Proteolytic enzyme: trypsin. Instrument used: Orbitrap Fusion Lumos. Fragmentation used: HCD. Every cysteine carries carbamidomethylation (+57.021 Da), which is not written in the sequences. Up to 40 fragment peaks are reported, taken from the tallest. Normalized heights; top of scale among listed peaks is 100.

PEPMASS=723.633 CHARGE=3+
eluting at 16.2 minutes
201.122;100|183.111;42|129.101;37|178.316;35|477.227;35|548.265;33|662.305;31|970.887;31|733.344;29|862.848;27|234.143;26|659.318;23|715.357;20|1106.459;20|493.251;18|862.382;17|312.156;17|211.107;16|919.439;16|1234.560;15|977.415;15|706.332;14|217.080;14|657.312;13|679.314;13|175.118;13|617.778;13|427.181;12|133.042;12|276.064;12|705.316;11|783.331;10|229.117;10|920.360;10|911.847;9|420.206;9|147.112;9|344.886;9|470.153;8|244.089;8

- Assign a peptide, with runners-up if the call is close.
  EVTDCDSQKEDEANAGGESK
Assignment confidence: 99%
Runners-up: none

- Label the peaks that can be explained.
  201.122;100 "a2"|183.111;42 "unknown"|129.101;37 "y1-H2O"|178.316;35 "unknown"|477.227;35 "y5"|548.265;33 "y6"|662.305;31 "y7"|970.887;31 "y18²⁺"|733.344;29 "y8"|862.848;27 "y16²⁺"|234.143;26 "y2"|659.318;23 "unknown"|715.357;20 "unknown"|1106.459;20 "y11"|493.251;18 "unknown"|862.382;17 "y9"|312.156;17 "b3-H2O"|211.107;16 "b2-H2O"|919.439;16 "unknown"|1234.560;15 "y12"|977.415;15 "y10"|706.332;14 "unknown"|217.080;14 "int TD"|657.312;13 "unknown"|679.314;13 "unknown"|175.118;13 "unknown"|617.778;13 "y12²⁺"|427.181;12 "b4-H2O"|133.042;12 "Imm-C(cam)"|276.064;12 "int DC"|705.316;11 "unknown"|783.331;10 "unknown"|229.117;10 "b2"|920.360;10 "y17²⁺"|911.847;9 "y17-NH3²⁺"|420.206;9 "y4"|147.112;9 "y1"|344.886;9 "unknown"|470.153;8 "unknown"|244.089;8 "int GGE"